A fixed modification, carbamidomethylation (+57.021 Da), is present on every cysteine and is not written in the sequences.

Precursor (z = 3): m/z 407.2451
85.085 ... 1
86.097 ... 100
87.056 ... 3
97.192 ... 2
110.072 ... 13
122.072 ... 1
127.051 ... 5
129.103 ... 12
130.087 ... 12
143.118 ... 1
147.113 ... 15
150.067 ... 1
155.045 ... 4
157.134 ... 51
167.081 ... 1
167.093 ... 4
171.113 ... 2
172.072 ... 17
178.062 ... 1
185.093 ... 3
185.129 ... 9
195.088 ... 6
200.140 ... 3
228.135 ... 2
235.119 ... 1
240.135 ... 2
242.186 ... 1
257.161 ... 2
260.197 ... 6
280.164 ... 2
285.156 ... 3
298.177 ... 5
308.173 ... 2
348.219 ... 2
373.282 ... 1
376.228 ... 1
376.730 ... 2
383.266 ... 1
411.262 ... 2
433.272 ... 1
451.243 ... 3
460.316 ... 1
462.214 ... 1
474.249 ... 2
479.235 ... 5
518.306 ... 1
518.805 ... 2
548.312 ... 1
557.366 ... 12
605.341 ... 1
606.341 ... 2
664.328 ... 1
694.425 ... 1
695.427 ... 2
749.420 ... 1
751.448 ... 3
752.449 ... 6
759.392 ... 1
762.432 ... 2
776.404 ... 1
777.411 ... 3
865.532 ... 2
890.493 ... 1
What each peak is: 86.097: immonium L/I | 87.056: immonium N | 110.072: immonium H | 129.103: y1-H2O | 130.087: y1-NH3 | 143.118: LG-CO internal | 147.113: y1 | 157.134: a2 | 167.081: PS-H2O internal | 167.093: GH-CO internal | 171.113: LG internal | 172.072: GN internal | 185.093: PS internal | 185.129: b2 | 195.088: GH internal | 200.140: NI-CO internal | 228.135: NI internal | 235.119: HP internal | 242.186: y2-H2O | 260.197: y2 | 280.164: PSI-H2O internal | 285.156: LGN internal | 298.177: PSI internal | 308.173: IGH internal | 373.282: y3 | 376.228: y7++ | 411.262: PSIL internal | 460.316: y4 | 518.306: y10++ | 557.366: y5 | 694.425: y6 | 751.448: y7
Candidate: ALGNIGHPSILK
Probability correct: 99%
Chemical formula: C55H94N16O15
Precursor error: +4.1 ppm
Intensity explained: 82%
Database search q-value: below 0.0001
Precursor neutral mass: 1218.713 Da

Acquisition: Experimental condition: material: dried whole insect powder. Protease: trypsin. The mass spectrometer was Q Exactive HF.